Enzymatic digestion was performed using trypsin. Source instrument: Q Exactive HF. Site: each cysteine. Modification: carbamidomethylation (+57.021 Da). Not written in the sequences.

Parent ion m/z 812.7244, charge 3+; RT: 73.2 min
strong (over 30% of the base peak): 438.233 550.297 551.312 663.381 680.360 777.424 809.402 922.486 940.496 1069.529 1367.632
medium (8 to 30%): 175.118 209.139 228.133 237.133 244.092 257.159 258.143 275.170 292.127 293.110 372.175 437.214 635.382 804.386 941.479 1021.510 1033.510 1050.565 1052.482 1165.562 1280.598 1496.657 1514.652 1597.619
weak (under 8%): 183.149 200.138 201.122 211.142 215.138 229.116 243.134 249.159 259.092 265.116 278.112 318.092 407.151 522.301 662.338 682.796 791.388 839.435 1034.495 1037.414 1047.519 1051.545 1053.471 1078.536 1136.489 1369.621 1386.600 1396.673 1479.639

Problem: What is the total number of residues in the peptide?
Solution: It has 20 residues.

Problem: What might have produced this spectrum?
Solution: {"HVAELLNYESDDQLEELYQK": 0.99}

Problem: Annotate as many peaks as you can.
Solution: y2+ at 275.170, y3+ at 438.233, y4+ at 551.312, y5+ at 680.360, y6+ at 809.402, y7+ at 922.486, y9+ at 1165.562, y10+ at 1280.598, y11+ at 1367.632, y12+ at 1496.657, b2+ at 237.133, b4+ at 437.214, b5+ at 550.297, b6+ at 663.381, b7+ at 777.424, b8+ at 940.496, b9+ at 1069.529, b12+ at 1386.600, b13+ at 1514.652, y2-H2O+ at 257.159, y2-NH3+ at 258.143, y6-H2O+ at 791.388, y8-NH3+ at 1033.510, y12-NH3+ at 1479.639, a2+ at 209.139, a5+ at 522.301, a6+ at 635.382, int LN-CO at 200.138, int EL-CO at 215.138, int LN at 228.133, int EL at 243.134, int DQ at 244.092, int EE at 259.092, int YE-CO at 265.116, int NY at 278.112, int YQ at 292.127, int YE at 293.110, int SDD at 318.092, int LEE at 372.175

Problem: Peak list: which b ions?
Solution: b2, b4, b5, b6, b7, b8, b9, b12 and b13.

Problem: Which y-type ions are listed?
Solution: y2, y3, y4, y5, y6, y7, y9, y10, y11 and y12.

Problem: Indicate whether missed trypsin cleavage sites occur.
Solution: No missed cleavages.